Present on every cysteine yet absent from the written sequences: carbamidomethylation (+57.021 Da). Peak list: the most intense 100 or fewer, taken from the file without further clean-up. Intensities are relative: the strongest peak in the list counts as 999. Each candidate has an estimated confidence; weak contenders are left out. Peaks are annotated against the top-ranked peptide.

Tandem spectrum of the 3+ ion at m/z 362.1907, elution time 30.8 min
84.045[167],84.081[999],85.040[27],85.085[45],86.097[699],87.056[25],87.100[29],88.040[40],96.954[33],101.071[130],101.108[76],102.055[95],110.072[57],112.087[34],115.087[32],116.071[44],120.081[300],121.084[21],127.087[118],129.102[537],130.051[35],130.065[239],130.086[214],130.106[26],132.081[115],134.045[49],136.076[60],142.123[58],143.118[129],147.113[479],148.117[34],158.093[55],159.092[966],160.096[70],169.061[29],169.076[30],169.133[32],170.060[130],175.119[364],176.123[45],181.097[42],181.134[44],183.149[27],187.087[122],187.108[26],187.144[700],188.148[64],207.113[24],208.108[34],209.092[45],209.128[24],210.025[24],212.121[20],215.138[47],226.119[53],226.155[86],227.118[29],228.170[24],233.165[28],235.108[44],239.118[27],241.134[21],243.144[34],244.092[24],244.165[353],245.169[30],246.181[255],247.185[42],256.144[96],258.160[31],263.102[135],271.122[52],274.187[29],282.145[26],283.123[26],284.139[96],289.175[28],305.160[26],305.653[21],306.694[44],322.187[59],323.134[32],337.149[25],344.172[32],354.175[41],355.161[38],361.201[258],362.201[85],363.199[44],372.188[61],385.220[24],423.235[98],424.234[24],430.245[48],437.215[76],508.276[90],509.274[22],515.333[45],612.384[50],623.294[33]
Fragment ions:
147.113,y1 +K
244.165,y2 +P
430.245,y3 +W
243.144,b2 +KN
372.188,b3 +E
129.102,y1-H2O
130.086,y1-NH3
226.155,y2-H2O
207.113,y3-NH3²⁺
226.119,b2-NH3
354.175,b3-H2O
355.161,b3-NH3
101.108,a1
84.045,immonium E-H2O
84.081,immonium K-NH3
87.056,immonium N
102.055,immonium E
159.092,immonium W
85.085,immonium K-NH3 isotope
148.117,y1 isotope
160.096,immonium W isotope
245.169,y2 isotope
Top hit: KNEPWWPK (confidence 0.85)
Calculated mass: 1083.5502 Da | Precursor mass error: +0.1 ppm | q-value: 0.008

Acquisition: Digestion was done with trypsin. The fragmentation method was HCD.